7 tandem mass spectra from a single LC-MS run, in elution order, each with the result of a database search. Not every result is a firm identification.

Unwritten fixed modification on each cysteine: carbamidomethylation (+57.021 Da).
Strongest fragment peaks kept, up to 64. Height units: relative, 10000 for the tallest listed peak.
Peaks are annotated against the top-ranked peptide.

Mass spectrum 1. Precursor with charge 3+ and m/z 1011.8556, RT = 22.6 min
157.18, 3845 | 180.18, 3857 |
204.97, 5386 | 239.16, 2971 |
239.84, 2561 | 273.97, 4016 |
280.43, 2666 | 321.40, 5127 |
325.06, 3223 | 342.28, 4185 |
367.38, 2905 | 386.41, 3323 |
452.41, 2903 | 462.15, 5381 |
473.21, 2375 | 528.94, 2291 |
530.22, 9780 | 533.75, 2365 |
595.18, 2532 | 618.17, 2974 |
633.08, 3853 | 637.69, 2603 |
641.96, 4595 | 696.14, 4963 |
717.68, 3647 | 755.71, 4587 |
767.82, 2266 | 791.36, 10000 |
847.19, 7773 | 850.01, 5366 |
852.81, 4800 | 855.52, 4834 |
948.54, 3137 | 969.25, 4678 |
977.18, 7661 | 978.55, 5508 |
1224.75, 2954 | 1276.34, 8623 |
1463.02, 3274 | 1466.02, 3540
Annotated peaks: no ion series assigned
Possible sequences: none found
Observed mass: 3032.545 Da

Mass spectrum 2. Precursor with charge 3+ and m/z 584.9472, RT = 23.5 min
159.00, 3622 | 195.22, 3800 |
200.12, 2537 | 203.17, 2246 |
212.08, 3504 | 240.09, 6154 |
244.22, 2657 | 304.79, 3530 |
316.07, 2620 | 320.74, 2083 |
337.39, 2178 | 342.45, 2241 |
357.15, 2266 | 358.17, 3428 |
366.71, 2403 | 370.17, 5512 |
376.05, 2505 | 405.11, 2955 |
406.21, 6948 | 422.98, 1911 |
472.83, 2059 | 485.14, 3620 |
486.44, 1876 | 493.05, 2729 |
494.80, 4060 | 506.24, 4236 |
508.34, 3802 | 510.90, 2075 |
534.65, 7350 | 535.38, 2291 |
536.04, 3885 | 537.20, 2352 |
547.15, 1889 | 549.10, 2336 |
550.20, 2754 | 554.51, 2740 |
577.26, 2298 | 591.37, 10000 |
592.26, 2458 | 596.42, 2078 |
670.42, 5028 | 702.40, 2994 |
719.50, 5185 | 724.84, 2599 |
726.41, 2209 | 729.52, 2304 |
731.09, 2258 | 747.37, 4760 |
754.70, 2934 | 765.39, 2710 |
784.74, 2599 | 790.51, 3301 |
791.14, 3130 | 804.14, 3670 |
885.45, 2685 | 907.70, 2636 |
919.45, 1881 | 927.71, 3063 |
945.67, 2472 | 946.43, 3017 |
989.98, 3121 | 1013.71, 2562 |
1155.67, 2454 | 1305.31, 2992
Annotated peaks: 406.21 [y4]; 422.98 [b8-H2O++]; 494.80 [y10++]; 534.65 [y5]; 591.37 [y6]; 592.26 [y6 M+1]; 702.40 [y7-NH3]; 719.50 [y7]; 747.37 [b7-H2O]; 765.39 [b7]; 790.51 [y8]
Possible sequences: {"EQELGHAPTAQGQSSGR": "probable"}
PTMs: none
Monoisotopic mass: 1751.8187 Da
Error: +0.6 ppm
Bonds covered: 6 of 16
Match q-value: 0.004
Observed mass: 1751.820 Da

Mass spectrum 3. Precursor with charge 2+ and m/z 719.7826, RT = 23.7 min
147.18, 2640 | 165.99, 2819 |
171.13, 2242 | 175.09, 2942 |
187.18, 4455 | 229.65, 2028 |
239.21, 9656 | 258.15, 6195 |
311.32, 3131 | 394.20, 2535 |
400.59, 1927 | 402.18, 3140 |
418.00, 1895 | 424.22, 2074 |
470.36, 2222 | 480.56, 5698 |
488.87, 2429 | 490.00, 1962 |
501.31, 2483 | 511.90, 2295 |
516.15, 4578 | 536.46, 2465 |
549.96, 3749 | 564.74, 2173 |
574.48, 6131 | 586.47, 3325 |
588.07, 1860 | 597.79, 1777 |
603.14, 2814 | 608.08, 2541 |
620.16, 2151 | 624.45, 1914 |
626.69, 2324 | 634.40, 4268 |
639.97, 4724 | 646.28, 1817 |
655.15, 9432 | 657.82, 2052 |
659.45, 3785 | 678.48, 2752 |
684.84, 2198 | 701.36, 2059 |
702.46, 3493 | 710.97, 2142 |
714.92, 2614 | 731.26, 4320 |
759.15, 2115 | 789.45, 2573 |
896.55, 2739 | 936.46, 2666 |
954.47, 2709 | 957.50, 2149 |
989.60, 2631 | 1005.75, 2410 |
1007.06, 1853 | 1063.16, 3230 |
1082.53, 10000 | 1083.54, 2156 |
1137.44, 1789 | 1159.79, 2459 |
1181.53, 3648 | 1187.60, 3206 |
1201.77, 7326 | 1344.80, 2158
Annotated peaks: no ion series assigned
Possible sequences: unassigned
Observed mass: 1437.551 Da

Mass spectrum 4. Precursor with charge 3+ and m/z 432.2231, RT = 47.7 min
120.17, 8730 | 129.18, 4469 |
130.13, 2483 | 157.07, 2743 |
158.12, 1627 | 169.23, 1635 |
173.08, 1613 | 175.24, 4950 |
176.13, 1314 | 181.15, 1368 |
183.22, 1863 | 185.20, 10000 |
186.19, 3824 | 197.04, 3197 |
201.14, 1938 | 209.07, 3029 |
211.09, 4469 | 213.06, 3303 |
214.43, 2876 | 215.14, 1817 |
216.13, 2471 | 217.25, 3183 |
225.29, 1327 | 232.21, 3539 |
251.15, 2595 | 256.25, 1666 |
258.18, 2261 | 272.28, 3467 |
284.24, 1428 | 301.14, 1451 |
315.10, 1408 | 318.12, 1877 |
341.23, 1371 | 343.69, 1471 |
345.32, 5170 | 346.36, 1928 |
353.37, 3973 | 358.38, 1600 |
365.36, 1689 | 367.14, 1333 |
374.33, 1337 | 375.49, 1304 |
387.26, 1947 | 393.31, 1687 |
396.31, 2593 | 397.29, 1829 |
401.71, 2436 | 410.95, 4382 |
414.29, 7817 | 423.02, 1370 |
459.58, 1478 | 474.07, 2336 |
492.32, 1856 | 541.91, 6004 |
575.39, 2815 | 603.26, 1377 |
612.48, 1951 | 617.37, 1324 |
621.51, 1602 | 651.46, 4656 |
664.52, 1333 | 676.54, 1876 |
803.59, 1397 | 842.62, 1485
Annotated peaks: no ion series assigned
Possible sequences: not identified
Observed mass: 1293.647 Da

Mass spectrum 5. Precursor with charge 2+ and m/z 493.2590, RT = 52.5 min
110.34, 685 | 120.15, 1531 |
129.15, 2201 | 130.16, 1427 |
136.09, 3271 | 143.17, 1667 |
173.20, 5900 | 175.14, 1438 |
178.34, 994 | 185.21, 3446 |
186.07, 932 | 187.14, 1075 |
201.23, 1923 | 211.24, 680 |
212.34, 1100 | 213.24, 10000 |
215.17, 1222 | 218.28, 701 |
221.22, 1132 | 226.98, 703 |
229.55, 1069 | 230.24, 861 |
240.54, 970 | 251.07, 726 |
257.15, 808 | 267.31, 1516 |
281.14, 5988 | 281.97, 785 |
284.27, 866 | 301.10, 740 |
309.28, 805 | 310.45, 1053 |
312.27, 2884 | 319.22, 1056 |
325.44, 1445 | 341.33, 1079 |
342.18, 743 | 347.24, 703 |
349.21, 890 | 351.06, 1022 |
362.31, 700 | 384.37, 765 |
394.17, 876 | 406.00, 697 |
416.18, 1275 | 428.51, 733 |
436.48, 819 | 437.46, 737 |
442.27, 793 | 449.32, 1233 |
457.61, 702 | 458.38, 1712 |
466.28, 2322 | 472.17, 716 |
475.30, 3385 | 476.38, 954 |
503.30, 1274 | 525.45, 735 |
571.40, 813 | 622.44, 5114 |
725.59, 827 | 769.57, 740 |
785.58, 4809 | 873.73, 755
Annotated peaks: 136.09 [Y immonium]; 173.20 [a2]; 175.14 [y1]; 201.23 [b2]; 215.17 [y2-NH3]; 449.32 [y4-NH3]; 466.28 [y4]; 622.44 [y6]; 785.58 [y7]
Possible sequences: {"SLYGVAYGR": "favoured"}
Observed mass: 984.503 Da

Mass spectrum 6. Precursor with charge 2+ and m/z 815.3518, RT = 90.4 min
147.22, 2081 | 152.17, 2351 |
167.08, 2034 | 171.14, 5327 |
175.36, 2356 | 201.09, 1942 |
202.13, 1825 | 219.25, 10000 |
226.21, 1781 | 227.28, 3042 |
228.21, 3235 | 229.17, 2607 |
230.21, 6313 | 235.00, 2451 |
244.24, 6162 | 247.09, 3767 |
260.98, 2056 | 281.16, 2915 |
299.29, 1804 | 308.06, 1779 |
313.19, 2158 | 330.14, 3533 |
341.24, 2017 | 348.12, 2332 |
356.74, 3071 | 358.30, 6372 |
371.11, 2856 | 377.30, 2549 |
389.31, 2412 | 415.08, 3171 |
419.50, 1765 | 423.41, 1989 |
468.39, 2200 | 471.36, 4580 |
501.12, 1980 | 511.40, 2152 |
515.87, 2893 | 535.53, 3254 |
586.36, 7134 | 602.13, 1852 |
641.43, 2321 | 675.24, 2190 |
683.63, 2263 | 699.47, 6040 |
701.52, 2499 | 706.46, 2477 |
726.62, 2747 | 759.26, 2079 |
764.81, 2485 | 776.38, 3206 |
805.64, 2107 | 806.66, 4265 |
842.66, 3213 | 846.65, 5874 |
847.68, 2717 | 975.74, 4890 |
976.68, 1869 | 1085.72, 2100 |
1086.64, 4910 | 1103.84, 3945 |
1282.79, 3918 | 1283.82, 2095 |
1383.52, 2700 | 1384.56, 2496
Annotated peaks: no ion series assigned
Possible sequences: unknown
Observed mass: 1628.689 Da

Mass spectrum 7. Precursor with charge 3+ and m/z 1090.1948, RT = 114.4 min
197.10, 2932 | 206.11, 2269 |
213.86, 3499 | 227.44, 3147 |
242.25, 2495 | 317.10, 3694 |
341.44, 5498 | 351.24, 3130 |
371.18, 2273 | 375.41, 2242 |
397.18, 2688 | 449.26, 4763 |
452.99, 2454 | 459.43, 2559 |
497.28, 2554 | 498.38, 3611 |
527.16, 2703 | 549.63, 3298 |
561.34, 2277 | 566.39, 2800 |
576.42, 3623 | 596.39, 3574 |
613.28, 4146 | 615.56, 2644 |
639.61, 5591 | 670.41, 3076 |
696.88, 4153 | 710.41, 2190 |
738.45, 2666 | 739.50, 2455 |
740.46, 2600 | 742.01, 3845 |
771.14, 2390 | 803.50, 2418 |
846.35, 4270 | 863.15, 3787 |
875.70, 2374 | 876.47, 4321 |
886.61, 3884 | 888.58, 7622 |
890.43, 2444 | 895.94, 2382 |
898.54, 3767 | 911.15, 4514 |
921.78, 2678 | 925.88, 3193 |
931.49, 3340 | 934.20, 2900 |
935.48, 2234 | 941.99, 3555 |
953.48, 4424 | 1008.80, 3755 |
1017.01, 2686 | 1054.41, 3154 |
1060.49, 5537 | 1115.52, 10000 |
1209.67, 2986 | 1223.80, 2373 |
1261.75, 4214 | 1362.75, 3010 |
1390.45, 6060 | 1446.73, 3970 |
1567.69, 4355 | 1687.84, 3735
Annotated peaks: no ion series assigned
Possible sequences: no reliable match
Observed mass: 3267.563 Da

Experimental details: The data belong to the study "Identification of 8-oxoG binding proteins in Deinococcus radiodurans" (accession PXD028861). Source organism: Deinococcus radiodurans R1 = ATCC 13939 = DSM 20539. Sample details: strain: R1 (ATCC 13939); material: whole-cell lysate; genotype: wild type; treatment: 8-oxoG-modified RNA bait; medium: TGY; time: harvested at OD600 0.8; extract: RNA affinity pull-down eluate. The proteins had been digested by trypsin. These are HCD spectra. Fragment tolerance: 0.5 m/z.